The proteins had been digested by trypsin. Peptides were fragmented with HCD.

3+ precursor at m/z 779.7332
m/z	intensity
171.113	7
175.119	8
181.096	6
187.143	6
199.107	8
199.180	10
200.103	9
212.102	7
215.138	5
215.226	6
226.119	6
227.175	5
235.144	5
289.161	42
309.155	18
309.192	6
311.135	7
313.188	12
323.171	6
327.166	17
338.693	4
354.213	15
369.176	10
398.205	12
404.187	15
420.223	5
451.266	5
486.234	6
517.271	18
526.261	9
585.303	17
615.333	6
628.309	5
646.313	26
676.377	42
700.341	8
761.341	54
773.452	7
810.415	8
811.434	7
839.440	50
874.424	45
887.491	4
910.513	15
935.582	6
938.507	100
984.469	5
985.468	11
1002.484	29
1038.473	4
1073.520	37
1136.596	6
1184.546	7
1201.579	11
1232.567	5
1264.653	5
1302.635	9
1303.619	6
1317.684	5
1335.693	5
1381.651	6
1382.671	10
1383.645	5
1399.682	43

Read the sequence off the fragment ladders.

From precursor m/z 779.7332 and charge 3+, the neutral mass comes to 2336.178 Da.

From a start of water plus a proton (19.018), the y ions read from the C-terminal end:
y1 175.119: +156.101 = R
y? 289.161: +114.042 = a gap consistent with N, or G + G
y? 404.187: +115.026 = D
y? 517.271: +113.084 = L/I
y? 646.313: +129.042 = E
y? 761.341: +115.028 = D
y? 874.424: +113.083 = L/I
y? 1002.484: +128.060 = Q
y? 1073.520: +71.036 = A
y? 1201.579: +128.059 = Q
y? 1302.635: +101.056 = T
y? 1399.682: +97.047 = P
Remainder from the last y ion to MH+: 937.50 = an open gap

The b ions, taken from the N-terminus, build up from a proton (1.007):
b? 354.213: +353.206 = an open gap
b? 451.266: +97.053 = P
b? 676.377: +225.111 = possibly P + Q
b? 839.440: +163.063 = Y
b? 938.507: +99.067 = V
b? 1335.693: +397.186 = an open gap

That gives [353.206]P[225.111]YVPTQAQLDELD[114.042]R; these steps do not settle the rest. Each L may be isoleucine.

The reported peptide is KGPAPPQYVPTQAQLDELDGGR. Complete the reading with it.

353.206 = KGPA (calculated 353.206)
225.111 = PQ (calculated 225.111)
114.042 = GG (calculated 114.043)
The whole peptide comes to 2336.176 Da, against 2336.178 measured.

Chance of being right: 99%
Peak labels:
171.113 int(PT-28)
175.119 y1
181.096 int(PT-18)
199.107 int(PT)
200.103 int(QA)
226.119 int(PQ)
289.161 y3
309.155 int(PTQ-18)
313.188 int(AQL)
323.171 int(PPQ)
327.166 int(PTQ)
338.693 b7(2+)
354.213 b4
398.205 int(PTQA)
404.187 y4
420.223 b8(2+)
451.266 b5
486.234 int(PPQY)
517.271 y5
526.261 int(PTQAQ)
585.303 int(PPQYV)
628.309 y6-18
646.313 y6
676.377 b7
700.341 y13(2+)
761.341 y7
839.440 b8
874.424 y8
910.513 a9
938.507 b9
984.469 y9-18
1002.484 y9
1073.520 y10
1184.546 y11-17
1201.579 y11
1302.635 y12
1317.684 b13-18
1335.693 b13
1399.682 y13